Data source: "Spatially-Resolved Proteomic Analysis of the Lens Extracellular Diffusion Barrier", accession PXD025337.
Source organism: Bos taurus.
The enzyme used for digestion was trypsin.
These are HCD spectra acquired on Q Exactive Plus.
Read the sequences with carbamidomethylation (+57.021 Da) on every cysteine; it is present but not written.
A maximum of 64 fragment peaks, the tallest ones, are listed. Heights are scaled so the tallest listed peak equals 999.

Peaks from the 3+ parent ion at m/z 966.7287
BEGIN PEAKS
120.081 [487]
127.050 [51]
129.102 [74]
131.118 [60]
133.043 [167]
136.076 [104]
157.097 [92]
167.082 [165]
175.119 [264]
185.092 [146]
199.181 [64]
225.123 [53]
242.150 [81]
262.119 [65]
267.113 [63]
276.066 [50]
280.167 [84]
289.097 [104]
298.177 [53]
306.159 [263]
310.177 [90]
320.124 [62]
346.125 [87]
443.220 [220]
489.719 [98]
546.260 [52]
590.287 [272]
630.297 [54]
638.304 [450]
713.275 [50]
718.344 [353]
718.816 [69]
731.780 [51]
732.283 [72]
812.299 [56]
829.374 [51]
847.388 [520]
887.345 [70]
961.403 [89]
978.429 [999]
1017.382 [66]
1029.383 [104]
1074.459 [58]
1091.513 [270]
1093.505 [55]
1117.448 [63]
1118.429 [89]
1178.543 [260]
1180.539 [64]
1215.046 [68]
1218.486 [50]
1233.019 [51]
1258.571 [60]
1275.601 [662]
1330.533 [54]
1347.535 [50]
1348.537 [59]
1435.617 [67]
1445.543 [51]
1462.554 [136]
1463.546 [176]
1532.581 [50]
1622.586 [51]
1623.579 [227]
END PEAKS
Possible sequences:
- GDFNGQMHETTEDCPSIMEQFHMR picked at isotope +1 - 85%
Calculated monoisotopic mass: 2896.1673 Da; Intensity explained: 83%; Protein: Gamma-crystallin S (CRYGS, P06504); Residues: 102-125; Species: Bos taurus; Precursor neutral mass: 2897.164 Da (M+1 peak)
Ion assignments: immonium F = 120.08, immonium C(cam) = 133.04, int(PS-CO) = 157.10, int(PS-H2O) = 167.08, y1 = 175.12, int(PS) = 185.09, int(FN) = 262.12, int(DC) = 276.07, int(PSI-H2O) = 280.17, int(PSI) = 298.18, y2 = 306.16, b3 = 320.12, int(TED) = 346.13, y3 = 443.22, y7^2 = 489.72, y8^2 = 546.26, y4 = 590.29, y10^2 = 638.30, y5 = 718.34, b13^2 = 731.78, b7-H2O = 732.28, y6-H2O = 829.37, y6 = 847.39, b8 = 887.35, y7-NH3 = 961.40, y7 = 978.43, b18-NH3^2 = 1017.38, y17^2 = 1074.46, y8 = 1091.51, b10 = 1117.45, y9 = 1178.54, b11 = 1218.49, y10-NH3 = 1258.57, y10 = 1275.60, b12 = 1347.54, b12+i = 1348.54, y11 = 1435.62, b13-NH3 = 1445.54, b13 = 1462.55, b13+i = 1463.55, b14 = 1622.59, b14+i = 1623.58